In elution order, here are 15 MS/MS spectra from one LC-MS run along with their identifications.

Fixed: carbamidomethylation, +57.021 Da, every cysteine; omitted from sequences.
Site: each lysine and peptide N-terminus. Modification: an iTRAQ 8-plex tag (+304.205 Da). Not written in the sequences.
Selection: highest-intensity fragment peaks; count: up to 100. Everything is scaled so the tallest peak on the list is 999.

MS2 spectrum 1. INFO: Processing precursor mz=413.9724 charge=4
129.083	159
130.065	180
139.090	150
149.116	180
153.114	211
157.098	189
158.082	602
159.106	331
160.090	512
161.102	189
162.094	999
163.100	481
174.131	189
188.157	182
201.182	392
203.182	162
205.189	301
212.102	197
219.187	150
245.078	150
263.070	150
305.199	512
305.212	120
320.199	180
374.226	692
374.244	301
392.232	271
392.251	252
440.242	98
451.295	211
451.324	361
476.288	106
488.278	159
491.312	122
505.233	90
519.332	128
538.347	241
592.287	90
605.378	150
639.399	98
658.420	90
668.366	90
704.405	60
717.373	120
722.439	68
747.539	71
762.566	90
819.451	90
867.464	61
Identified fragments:
mz,ion
305.212,tag ion
320.199,y3²⁺
392.251,b1
451.324,y1
491.312,b2
538.347,y2
639.399,y3
722.439,y4-CH4SO
867.464,b5
Interpretation: SVNFDM[Oxidation]TSK
How sure: 90%

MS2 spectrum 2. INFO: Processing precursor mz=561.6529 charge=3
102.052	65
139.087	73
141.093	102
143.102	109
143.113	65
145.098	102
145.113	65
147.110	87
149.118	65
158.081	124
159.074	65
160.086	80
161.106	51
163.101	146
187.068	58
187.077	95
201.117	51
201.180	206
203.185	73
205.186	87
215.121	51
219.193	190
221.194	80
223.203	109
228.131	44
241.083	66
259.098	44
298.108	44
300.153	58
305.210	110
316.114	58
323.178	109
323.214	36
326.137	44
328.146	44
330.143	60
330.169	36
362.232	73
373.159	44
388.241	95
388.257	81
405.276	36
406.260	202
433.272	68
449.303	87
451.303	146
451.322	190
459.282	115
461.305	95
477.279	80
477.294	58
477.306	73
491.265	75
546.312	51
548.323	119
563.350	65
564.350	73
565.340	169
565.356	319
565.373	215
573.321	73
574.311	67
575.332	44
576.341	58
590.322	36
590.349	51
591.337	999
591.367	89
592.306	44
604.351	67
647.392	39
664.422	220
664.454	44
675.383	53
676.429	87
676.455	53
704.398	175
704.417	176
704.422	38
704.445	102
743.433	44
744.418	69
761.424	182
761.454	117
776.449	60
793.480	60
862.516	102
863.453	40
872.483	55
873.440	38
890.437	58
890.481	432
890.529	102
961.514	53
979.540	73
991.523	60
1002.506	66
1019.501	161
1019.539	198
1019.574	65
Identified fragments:
mz,ion
300.153,int. LGE
305.210,tag ion
316.114,int. GEE
388.241,y4-H2O²⁺
406.260,b1
449.303,a2
451.322,y1
459.282,b2-H2O
477.294,b2
563.350,a3
565.356,y2
573.321,b3-H2O
574.311,b3-NH3
591.337,b3
647.392,y3-NH3
664.422,y3
676.429,a4
704.422,b4
743.433,b5-H2O
744.418,b5-NH3
761.454,b5
776.449,y4-NH3
793.480,y4
872.483,b6-H2O
890.481,b6
961.514,y6-H2O
979.540,y6
1002.506,b7-NH3
1019.539,b7
Interpretation: TANLGEEVNK
How sure: 99%

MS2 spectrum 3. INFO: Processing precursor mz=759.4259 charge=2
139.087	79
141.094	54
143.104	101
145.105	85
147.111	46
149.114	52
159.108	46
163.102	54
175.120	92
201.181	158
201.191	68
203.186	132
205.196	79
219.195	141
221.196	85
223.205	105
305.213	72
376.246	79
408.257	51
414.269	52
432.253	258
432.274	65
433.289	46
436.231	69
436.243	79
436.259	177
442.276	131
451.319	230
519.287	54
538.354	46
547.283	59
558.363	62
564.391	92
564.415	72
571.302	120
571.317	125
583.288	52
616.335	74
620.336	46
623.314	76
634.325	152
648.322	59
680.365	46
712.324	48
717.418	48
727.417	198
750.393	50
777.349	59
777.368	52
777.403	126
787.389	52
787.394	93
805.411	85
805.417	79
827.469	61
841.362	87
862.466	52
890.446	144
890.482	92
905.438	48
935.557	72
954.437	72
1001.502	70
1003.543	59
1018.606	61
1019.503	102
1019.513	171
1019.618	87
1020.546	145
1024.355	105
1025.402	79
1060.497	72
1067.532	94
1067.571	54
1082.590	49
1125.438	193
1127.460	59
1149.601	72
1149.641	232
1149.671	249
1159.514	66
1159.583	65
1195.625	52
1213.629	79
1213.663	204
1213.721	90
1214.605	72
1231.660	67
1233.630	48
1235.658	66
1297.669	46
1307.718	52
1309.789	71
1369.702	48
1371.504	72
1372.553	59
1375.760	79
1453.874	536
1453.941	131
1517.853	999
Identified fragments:
mz,ion
408.257,a1
436.259,b1
451.319,y1
519.287,b2-CH4SO
564.391,y2
583.288,b2
648.322,b3-CH4SO
712.324,b3
777.368,b4-CH4SO
841.362,b4
890.446,b5-CH4SO
935.557,y5
954.437,b5
1067.532,b6
1082.590,y6
Interpretation: MM[Oxidation]EEILK
How sure: 85%

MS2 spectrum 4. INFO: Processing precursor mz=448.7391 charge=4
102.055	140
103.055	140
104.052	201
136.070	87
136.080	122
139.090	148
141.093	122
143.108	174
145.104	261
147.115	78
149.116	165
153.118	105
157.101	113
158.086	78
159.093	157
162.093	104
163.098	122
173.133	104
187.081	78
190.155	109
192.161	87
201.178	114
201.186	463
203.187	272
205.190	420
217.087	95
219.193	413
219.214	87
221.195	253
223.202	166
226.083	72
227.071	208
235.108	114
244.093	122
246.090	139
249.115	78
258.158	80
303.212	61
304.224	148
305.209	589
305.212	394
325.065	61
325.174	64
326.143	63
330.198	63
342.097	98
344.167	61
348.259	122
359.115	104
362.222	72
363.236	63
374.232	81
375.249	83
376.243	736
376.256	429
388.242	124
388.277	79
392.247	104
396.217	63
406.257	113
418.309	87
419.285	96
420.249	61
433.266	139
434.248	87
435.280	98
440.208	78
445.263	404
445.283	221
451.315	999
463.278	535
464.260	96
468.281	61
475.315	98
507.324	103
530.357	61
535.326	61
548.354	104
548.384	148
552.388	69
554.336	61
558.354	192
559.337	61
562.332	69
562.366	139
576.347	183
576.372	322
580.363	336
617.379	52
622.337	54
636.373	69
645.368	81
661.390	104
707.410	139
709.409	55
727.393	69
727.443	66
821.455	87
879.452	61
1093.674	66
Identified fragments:
mz,ion
102.055,imm E
104.052,imm M
305.212,tag ion
348.259,a1
376.256,b1
435.280,a2
445.263,b2-H2O
451.315,y1
463.278,b2
548.384,a3
558.354,b3-H2O
576.372,b3
580.363,y2
707.410,b4
709.409,y3-H2O
727.443,y3
821.455,b5
Interpretation: ASLMNEDFEK
How sure: 99%

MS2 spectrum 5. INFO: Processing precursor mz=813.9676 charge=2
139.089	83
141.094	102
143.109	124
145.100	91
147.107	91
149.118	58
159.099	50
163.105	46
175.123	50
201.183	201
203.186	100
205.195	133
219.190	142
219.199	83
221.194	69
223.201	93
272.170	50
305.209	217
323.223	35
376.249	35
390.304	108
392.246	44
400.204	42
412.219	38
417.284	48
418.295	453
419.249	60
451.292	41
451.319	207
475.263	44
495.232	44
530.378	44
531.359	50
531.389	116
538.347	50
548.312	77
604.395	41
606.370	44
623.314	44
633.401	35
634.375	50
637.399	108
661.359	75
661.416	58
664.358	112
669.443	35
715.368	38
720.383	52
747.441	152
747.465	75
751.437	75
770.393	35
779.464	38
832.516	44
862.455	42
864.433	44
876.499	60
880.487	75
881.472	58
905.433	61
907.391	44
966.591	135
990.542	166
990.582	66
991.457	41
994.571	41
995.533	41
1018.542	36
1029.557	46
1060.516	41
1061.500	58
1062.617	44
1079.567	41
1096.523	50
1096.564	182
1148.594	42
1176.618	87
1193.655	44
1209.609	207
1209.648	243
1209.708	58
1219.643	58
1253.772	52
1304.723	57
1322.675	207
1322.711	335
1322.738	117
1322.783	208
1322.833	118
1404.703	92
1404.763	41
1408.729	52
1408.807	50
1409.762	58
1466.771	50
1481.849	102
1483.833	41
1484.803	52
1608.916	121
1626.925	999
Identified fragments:
mz,ion
390.304,a1
418.295,b1
451.319,y1
531.389,b2
637.399,y2
747.465,b4
751.437,y3
876.499,b5
880.487,y4
990.542,b6
1096.564,y6
1176.618,b7
1209.648,y7
1626.925,parent
Interpretation: IITDENWK
How sure: 99%

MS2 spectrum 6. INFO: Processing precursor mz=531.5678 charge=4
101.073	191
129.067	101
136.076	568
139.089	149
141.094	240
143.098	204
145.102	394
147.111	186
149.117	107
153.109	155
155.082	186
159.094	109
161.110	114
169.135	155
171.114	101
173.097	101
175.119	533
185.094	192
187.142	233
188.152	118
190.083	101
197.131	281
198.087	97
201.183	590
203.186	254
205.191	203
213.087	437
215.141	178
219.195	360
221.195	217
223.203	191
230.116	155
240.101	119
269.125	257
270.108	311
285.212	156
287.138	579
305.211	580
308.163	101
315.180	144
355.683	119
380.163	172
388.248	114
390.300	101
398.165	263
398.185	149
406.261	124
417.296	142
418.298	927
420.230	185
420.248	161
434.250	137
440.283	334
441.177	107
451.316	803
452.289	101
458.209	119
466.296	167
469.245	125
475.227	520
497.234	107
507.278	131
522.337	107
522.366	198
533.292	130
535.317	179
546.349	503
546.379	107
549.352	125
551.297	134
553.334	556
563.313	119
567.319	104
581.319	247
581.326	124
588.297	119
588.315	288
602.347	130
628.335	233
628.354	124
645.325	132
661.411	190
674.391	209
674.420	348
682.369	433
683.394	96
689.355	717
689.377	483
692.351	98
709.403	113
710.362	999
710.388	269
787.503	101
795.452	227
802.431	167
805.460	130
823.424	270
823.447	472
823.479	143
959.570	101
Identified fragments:
mz,ion
305.211,tag ion
390.300,a1
418.298,b1
451.316,y1
546.349,b2
674.420,b3
787.503,b4
805.460,y5-NH3
959.570,b6
Interpretation: IQQLTALGATQATAK
How sure: 90%

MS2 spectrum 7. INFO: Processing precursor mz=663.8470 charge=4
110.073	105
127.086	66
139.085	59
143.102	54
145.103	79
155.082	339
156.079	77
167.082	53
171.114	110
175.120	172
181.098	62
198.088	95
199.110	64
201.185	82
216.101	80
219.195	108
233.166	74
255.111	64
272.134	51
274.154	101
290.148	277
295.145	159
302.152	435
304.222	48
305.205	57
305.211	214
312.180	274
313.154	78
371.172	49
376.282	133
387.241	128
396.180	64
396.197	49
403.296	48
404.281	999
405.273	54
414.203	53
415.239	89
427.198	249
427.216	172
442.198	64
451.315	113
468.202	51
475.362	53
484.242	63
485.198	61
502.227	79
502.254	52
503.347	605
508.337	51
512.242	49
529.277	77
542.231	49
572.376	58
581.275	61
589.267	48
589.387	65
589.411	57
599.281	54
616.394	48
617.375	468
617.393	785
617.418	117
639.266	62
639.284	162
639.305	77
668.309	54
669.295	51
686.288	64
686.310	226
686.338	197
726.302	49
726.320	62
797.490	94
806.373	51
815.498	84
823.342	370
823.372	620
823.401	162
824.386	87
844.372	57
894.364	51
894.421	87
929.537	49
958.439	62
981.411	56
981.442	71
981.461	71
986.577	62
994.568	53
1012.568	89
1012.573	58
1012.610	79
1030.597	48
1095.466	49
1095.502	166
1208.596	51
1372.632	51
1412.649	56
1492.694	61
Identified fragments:
mz,ion
110.073,imm H
156.079,y1
302.152,int. PGF
305.211,tag ion
312.180,y2
313.154,int. NPT
376.282,a1
404.281,b1
427.198,y3
475.362,a2
503.347,b2
529.277,int. PGFLN
542.231,y4
589.387,a3
617.393,b3
639.284,y5
726.320,y6
797.490,b5-H2O
815.498,b5
823.372,y7
894.421,y8
929.537,b6
981.442,y9
1012.573,b7-H2O
1030.597,b7
1095.466,y10
1412.649,y13
1492.694,y14-NH3
Interpretation: VVNPTNTIPGFLNSAPSPDDRH
How sure: 99%

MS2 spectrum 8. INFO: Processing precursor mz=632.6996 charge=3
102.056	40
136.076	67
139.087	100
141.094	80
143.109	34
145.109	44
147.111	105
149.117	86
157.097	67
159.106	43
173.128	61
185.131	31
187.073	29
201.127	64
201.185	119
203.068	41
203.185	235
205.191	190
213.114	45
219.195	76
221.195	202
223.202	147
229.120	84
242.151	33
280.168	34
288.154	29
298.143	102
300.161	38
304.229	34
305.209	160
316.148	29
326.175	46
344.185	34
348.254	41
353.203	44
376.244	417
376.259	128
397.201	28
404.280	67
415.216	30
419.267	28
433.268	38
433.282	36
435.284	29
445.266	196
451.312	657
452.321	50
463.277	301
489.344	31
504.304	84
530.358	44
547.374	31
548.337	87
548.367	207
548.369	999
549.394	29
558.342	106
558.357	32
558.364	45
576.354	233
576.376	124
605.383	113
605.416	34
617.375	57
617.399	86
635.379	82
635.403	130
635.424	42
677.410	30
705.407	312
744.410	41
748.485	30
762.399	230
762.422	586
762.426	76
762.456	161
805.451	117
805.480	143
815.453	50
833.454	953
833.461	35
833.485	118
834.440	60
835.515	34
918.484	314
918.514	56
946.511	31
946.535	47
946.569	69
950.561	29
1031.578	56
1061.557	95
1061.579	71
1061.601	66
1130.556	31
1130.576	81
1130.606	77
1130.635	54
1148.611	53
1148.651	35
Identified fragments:
mz,ion
102.056,imm E
242.151,int. GAL
288.154,int. SLS
305.209,tag ion
316.148,int. LDS
348.254,a1
376.244,b1
435.284,a2
445.266,b2-H2O
451.312,y1
463.277,b2
530.358,y2-H2O
548.369,y2
558.357,b3-H2O
576.376,b3
617.399,y3-H2O
635.403,y3
677.410,a4
705.407,b4
744.410,b5-H2O
748.485,y4
762.426,b5
815.453,b6-H2O
833.461,b6
835.515,y5
946.535,b7
950.561,y6
1061.579,b8
1130.606,b9-H2O
1148.611,b9
Interpretation: ASLEGALDSLSPK
How sure: 99%

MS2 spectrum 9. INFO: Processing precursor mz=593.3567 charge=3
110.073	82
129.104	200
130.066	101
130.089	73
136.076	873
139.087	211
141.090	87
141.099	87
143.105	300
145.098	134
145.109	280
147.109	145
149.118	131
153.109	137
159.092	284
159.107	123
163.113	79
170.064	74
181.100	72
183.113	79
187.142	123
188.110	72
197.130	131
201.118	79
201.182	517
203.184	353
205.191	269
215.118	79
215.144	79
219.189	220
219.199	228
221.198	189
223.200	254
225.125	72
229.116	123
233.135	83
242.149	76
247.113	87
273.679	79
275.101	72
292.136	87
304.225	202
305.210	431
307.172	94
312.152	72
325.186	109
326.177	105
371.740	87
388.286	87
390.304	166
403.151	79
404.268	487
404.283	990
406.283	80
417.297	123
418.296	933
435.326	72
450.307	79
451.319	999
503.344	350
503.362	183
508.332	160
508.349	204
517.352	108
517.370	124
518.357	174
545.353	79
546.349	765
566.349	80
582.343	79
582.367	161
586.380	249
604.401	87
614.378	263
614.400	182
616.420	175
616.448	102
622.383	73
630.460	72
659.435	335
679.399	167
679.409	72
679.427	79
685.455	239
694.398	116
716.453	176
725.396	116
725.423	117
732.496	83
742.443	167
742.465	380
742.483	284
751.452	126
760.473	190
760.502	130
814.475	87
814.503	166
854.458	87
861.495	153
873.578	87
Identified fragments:
mz,ion
136.076,imm Y
305.210,tag ion
390.304,a1
418.296,b1
451.319,y1
518.357,a2
546.349,b2
614.378,y2
659.435,b3
725.423,y3-NH3
742.443,y3
742.483,b4-H2O
760.473,b4
873.578,b5
Interpretation: LQLTLYQYK
How sure: 99%

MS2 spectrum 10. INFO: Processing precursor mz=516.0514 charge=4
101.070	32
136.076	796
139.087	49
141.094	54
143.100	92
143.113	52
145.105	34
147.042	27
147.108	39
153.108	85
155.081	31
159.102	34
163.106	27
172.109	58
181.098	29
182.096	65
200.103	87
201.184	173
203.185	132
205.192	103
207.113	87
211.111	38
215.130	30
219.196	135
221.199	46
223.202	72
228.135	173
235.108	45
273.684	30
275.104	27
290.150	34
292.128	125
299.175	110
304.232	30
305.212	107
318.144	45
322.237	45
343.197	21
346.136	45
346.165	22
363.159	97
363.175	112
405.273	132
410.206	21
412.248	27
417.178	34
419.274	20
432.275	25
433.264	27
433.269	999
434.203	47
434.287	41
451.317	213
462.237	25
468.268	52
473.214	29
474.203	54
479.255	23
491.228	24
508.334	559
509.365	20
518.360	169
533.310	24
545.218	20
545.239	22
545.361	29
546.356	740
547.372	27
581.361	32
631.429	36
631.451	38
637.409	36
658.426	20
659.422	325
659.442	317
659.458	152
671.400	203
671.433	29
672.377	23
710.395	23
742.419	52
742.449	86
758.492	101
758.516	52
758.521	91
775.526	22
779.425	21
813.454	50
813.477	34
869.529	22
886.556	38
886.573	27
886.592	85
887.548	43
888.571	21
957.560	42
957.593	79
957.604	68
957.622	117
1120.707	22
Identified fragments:
mz,ion
101.070,imm Q
136.076,imm Y
172.109,int. QA-CO
200.103,int. QA
207.113,int. AY-CO
228.135,int. VQ
235.108,int. AY
292.128,int. YQ
305.212,tag ion
405.273,a1
433.269,b1
434.203,int. AYQA
434.287,y1-NH3
451.317,y1
462.237,int. VQAY
491.228,int. QAYQ
508.334,y2
518.360,a2
546.356,b2
631.451,a3
659.442,b3
671.400,y3
742.449,y4
758.516,b4
813.477,y5
869.529,b5-NH3
886.573,b5
957.604,b6
Interpretation: QLIVQAYQAAYGK
How sure: 99%

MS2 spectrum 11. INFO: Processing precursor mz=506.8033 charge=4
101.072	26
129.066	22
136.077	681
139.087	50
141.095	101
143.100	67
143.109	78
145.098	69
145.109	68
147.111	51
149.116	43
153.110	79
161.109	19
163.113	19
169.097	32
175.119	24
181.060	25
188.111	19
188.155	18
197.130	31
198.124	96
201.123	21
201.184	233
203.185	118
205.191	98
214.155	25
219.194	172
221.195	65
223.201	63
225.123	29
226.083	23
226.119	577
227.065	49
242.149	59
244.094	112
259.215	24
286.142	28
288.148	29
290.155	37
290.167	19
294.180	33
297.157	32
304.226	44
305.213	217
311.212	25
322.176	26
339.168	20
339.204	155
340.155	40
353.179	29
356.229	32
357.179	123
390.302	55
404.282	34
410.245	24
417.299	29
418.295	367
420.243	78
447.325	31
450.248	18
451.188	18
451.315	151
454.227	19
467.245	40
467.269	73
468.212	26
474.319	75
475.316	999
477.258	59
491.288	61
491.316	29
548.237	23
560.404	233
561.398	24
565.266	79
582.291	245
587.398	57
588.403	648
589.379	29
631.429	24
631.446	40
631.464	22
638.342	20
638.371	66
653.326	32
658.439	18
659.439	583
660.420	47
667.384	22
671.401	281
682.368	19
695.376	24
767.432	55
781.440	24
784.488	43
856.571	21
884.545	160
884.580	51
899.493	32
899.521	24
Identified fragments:
mz,ion
101.072,imm Q
136.077,imm Y
169.097,int. AP
198.124,int. PQ-CO
214.155,int. QI-CO
226.119,int. PQ
242.149,int. QI
244.094,int. QD
297.157,int. APQ
305.213,tag ion
339.204,int. PQI
390.302,a1
418.295,b1
447.325,a2
451.315,y1
475.316,b2
491.316,y2-NH3
560.404,a3
582.291,int. PQIQD
588.403,b3
631.446,a4
659.439,b4
671.401,y3
784.488,y4
884.545,b6
899.521,y5
Interpretation: LGLAPQIQDLYGK
How sure: 99%

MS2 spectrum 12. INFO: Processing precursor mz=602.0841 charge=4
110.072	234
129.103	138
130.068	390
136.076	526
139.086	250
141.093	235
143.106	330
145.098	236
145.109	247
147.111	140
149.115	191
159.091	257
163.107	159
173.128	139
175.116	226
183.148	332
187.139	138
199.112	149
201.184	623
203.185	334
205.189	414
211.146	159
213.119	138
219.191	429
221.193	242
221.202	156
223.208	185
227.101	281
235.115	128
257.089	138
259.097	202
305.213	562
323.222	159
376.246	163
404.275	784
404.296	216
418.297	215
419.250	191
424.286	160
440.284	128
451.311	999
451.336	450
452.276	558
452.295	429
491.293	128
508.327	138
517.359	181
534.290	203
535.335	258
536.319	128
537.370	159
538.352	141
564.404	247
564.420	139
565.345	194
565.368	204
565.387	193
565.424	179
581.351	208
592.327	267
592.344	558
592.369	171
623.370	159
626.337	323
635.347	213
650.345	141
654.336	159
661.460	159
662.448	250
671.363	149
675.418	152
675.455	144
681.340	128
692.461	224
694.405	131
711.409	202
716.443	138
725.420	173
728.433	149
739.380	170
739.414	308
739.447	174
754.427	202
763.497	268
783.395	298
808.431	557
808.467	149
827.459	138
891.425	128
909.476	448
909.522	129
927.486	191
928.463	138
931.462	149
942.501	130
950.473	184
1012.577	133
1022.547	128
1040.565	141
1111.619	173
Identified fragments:
mz,ion
136.076,imm Y
175.116,y1
305.213,tag ion
424.286,a1
452.276,b1
537.370,a2
565.368,b2
626.337,y12²⁺
728.433,b3
754.427,y7
808.431,y8-NH3
Interpretation: FIYVDVLPEEAAGPARPTR
How sure: 85%

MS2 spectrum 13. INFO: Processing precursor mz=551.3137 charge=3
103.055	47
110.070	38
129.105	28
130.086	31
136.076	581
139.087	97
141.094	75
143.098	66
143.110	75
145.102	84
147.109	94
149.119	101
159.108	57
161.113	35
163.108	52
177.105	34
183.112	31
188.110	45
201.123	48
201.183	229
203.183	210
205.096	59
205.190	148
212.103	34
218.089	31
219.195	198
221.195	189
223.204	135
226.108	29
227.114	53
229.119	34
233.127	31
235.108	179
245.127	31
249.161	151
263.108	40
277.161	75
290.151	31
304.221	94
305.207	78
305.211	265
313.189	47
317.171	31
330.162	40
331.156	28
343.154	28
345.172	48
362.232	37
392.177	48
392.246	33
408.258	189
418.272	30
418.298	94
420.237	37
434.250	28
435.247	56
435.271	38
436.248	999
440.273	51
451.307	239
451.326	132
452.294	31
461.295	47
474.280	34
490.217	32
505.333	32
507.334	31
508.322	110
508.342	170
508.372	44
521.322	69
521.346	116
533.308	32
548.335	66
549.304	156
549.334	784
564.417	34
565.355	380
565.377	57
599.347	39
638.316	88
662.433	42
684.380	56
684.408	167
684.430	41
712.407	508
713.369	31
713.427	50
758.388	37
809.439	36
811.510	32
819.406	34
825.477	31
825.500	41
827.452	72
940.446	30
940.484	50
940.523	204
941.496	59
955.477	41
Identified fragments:
mz,ion
136.076,imm Y
201.123,int. LD-CO
205.096,int. FG
229.119,int. LD
305.211,tag ion
392.177,int. YLD
408.258,a1
436.248,b1
451.326,y1
508.342,y2
521.346,a2
548.335,y3-NH3
549.334,b2
565.355,y3
684.408,a3
712.407,b3
809.439,y5-H2O
825.477,b4
827.452,y5
940.523,b5
Interpretation: MLYLDFGGK
How sure: 99%

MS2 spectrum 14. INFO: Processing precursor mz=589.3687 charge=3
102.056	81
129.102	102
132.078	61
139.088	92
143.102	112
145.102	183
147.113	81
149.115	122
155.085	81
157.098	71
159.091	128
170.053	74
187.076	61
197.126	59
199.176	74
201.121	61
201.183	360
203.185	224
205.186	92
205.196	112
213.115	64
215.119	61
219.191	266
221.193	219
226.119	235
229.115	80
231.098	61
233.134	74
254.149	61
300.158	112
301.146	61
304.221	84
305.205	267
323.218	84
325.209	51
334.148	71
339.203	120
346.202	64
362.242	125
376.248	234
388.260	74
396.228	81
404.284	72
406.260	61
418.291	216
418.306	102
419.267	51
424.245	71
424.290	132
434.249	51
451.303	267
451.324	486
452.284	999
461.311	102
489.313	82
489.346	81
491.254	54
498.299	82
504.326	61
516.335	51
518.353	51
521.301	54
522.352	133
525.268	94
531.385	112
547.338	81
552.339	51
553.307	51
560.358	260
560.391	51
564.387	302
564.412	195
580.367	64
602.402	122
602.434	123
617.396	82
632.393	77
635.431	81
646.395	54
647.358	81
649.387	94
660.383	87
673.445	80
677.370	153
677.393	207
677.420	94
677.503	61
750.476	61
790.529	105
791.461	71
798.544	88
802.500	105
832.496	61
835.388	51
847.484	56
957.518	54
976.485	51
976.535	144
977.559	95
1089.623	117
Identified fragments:
mz,ion
102.056,imm E
300.158,int. IGE
339.203,int. PQI
424.290,a1
451.303,y5-H2O²⁺
451.324,y1
452.284,b1
525.268,int. PQIGE
564.412,y2
649.387,a3
677.393,b3
847.484,b5
976.535,b6
1089.623,b7
Interpretation: FPQIGELILK
How sure: 99%

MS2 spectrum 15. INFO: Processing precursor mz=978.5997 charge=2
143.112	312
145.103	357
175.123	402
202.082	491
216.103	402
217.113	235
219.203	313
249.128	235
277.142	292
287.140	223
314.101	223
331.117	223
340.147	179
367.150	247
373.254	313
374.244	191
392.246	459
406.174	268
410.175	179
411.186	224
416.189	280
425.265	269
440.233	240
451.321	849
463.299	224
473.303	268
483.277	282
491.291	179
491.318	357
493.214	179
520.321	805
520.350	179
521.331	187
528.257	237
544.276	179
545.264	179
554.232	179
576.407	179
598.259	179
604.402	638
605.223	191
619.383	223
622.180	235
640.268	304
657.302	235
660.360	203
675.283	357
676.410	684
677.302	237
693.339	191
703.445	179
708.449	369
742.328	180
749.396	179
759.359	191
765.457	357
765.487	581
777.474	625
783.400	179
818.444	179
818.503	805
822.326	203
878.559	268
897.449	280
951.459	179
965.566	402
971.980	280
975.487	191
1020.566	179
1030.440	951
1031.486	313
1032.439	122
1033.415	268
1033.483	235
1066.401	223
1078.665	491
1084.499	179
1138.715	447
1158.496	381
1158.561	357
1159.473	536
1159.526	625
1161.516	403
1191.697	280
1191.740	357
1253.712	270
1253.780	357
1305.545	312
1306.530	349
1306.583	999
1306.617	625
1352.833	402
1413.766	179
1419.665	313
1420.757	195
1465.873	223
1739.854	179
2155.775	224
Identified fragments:
mz,ion
202.082,int. GSG
374.244,int. FLI
392.246,b1
451.321,y1
473.303,b2-H2O
491.318,b2
576.407,a3
604.402,b3
708.449,y4
765.487,y5
818.503,b5
878.559,y6
965.566,b6
1078.665,b7
1138.715,y8
1191.740,b8
1352.833,y10
1465.873,y11
Interpretation: SVLVDFLIGSGLK
How sure: 99%

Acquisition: The sample originates from Felis catus. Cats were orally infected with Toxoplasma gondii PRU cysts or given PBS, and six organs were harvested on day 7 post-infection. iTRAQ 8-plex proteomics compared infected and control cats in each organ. Recorded for this sample: time: 7 days post-infection. Enzymatic digestion was performed using trypsin. MS used: TripleTOF 5600.